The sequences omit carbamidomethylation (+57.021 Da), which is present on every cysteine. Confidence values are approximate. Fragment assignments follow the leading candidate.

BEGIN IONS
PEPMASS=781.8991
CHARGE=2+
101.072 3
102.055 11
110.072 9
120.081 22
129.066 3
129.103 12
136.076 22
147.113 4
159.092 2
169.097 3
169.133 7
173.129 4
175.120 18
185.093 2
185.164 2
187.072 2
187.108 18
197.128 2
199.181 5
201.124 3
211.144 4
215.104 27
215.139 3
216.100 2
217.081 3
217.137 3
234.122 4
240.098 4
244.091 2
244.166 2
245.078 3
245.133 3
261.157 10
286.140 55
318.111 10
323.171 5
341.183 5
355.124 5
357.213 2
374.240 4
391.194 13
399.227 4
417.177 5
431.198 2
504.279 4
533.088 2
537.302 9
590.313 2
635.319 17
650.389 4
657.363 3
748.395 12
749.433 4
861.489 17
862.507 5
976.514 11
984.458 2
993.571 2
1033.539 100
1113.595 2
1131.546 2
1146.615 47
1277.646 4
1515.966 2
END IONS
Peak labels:
175.120	y1
391.194	y3
504.279	y4
635.319	y5
748.395	y6
861.489	y7
976.514	y8
1033.539	y9
1146.615	y10
1277.646	y11
215.104	b2
286.140	b3
417.177	b4
187.108	a2
173.129	internal IS-CO
187.072	internal DA
201.124	internal IS
217.081	internal SE
217.137	internal ML-CO
245.133	internal ML
318.111	internal DAM
399.227	internal LGDL
431.198	internal DAML
102.055	immonium E
Match: VDAMLGDLLMISER (prob. 99%)
PTMs: none; Explained intensity: 67%; Backbone bonds with an ion: 11 of 13; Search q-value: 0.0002; Order not shown by the fragments: V1-D2, S12-E13

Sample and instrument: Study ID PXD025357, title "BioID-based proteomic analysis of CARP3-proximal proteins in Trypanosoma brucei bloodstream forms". Origin (species): Trypanosoma brucei. Conditions of this sample: material: cells; time: bloodstream form. Protease: trypsin. The instrument in this experiment was Q Exactive. Processing: isotope clusters collapsed and converted to charge 1; other peaks left as measured.